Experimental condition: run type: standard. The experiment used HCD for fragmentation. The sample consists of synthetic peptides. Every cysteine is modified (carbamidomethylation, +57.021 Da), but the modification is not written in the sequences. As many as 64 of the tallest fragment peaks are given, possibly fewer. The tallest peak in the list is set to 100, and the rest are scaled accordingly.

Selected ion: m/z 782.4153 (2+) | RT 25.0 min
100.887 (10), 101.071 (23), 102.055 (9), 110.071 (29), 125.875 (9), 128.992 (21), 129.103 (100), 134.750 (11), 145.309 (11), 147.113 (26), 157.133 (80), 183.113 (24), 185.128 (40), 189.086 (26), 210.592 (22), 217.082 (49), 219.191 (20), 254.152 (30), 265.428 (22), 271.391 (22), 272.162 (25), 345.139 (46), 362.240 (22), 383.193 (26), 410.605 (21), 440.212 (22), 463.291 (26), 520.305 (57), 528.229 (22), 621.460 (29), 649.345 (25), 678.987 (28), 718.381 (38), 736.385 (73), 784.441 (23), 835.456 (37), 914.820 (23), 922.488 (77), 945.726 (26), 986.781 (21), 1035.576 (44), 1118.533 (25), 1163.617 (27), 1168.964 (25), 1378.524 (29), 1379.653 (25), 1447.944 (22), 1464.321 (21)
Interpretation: ALSEQLSVSEGTKSK
Match confidence: secure
Modified residues: none
Molecular formula: C65H114N18O26
Calculated monoisotopic mass: 1562.8152 Da
Matched intensity: 62%
Observed mass: 1562.816 Da
Stretches of unproven order: A1-L2, K13-S14
Peak assignments: y1-H2O at 129.103; a2 at 157.133; y9 at 922.488; y7 at 736.385; y5 at 520.305; internal SE at 217.082; internal SEQ at 345.139; y10 at 1035.576; b2 at 185.128; y7-H2O at 718.381; y8 at 835.456; b3-H2O at 254.152; y11 at 1163.617; y1 at 147.113; internal SE-CO at 189.086; y4 at 463.291; b4-H2O at 383.193; b3 at 272.162; y6 at 649.345; Imm-Q at 101.071; y3 at 362.240; Imm-E at 102.055